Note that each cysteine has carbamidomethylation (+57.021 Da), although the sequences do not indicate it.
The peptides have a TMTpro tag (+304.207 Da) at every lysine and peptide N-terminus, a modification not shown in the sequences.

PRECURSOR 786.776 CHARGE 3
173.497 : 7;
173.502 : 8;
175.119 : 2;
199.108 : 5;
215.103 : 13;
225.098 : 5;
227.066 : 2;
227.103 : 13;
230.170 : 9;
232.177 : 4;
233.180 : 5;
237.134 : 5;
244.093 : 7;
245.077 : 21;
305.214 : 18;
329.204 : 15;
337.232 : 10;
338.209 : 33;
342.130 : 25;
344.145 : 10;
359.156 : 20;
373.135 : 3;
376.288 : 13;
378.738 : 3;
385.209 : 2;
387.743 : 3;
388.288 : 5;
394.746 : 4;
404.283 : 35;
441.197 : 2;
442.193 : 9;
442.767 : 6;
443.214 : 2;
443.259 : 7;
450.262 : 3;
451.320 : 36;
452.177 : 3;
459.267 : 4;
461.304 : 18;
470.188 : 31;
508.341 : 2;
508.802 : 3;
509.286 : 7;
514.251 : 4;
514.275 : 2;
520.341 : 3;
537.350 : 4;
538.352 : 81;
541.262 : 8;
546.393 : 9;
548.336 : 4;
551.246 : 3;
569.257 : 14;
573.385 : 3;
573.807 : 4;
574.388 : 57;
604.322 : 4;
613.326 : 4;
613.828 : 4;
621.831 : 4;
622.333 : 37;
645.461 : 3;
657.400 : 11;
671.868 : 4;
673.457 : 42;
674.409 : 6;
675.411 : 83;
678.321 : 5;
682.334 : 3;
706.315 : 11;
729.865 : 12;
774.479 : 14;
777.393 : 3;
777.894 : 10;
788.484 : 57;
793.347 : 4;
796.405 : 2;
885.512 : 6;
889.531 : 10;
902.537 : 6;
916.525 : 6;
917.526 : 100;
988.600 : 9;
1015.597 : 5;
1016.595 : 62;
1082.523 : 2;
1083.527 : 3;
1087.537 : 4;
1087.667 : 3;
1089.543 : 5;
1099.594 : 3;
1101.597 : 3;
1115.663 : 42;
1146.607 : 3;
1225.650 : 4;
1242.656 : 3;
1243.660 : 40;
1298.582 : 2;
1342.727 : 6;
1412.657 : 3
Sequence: VGLVDEVVPEDQVHSK, very high
PTMs: only the fixed ones
Formula: C92[13C]14H174N22[15N]4O33
Theoretical neutral mass: 2357.3088 Da
Matched intensity: 83%
Bond coverage: 15 of 15
Taxon: Rattus norvegicus
Assigned peaks:
917.53,b6
675.41,y3
538.35,y2
1016.60,b7
788.48,b5
574.39,b3
673.46,b4
1115.66,b8
1243.66,y8
622.33,y8++
451.32,y1
404.28,b1
338.21,y3++
470.19,int. PEDQ
342.13,int. PED
245.08,int. DE
461.30,b2
305.21,intact tag
329.20,y3-H2O++
774.48,y4
569.26,int. PEDQV
227.10,int. PE
376.29,a1
215.10,int. VD
706.32,int. PEDQVH
657.40,y3-H2O
344.15,int. VDE
889.53,a6
988.60,a7
546.39,a3
244.09,int. DQ
443.26,y5-NH3++
509.29,y6++
442.77,y5-H2O++
885.51,y5-NH3
902.54,y5
1342.73,y9
225.10,int. HS
237.13,int. VH
199.11,int. PE-CO
613.83,y8-H2O++ M+1
1225.65,y8-H2O
573.81,y7++
671.87,y9++
613.33,y8-H2O++
387.74,y4++
520.34,y2-H2O
1087.67,a8
645.46,a4
373.14,int. EDQ
378.74,y4-H2O++
1146.61,y7
227.07,int. DE-H2O
441.20,int. VPED
385.21,int. GLVD
443.21,int. VDEV

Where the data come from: Organism of origin: Rattus norvegicus. Sample conditions: material: whole brain. Digestion protease: trypsin. MS/MS on Orbitrap Fusion, fragmentation by HCD.